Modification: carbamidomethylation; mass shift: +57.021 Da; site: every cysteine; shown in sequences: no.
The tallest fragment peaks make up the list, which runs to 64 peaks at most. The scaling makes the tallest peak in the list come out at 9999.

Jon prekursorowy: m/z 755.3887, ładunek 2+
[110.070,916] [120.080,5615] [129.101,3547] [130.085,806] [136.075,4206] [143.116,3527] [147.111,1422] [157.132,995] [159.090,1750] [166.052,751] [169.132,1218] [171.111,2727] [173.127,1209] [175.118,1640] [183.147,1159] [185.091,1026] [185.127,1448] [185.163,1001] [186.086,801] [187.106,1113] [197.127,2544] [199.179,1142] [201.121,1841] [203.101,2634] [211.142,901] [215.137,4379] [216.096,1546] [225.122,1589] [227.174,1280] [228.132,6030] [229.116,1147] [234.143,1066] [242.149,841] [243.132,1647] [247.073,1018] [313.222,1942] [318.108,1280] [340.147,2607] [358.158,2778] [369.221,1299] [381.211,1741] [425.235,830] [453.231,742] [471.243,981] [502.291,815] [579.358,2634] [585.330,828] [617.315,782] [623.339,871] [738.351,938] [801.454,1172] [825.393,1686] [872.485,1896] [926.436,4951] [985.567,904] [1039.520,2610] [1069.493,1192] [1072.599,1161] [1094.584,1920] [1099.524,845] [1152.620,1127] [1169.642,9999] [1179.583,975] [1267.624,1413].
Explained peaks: {"120.080": "Imm-F", "129.101": "y1-H2O", "130.085": "y1-NH3", "147.111": "y1", "215.137": "a2", "225.122": "b2-H2O", "234.143": "y2", "243.132": "b2", "340.147": "b3-H2O", "358.158": "b3", "381.211": "y3", "453.231": "b4-H2O", "471.243": "b4", "623.339": "y5", "738.351": "y6", "825.393": "y7", "926.436": "y8", "1039.520": "y9", "1152.620": "y10", "1267.624": "y11"}
Assignment: ELDLLTSDELFSK
Conf.: 99%
Modifications: none | Chemical formula: C67H108N14O25 | Matched intensity: 36% | Cleavages seen: 10 of 12 | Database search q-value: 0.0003 | Neutral mass: 1508.763 Da

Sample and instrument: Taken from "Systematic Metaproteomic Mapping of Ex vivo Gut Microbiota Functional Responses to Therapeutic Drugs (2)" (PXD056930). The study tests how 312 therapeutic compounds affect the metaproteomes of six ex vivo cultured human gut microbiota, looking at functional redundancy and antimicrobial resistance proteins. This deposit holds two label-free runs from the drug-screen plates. Conditions of this sample: organism: human gut metagenome; material: feces (ex vivo cultured gut microbiota). The digest was prepared with trypsin. Acquisition: HCD on Orbitrap Exploris 480.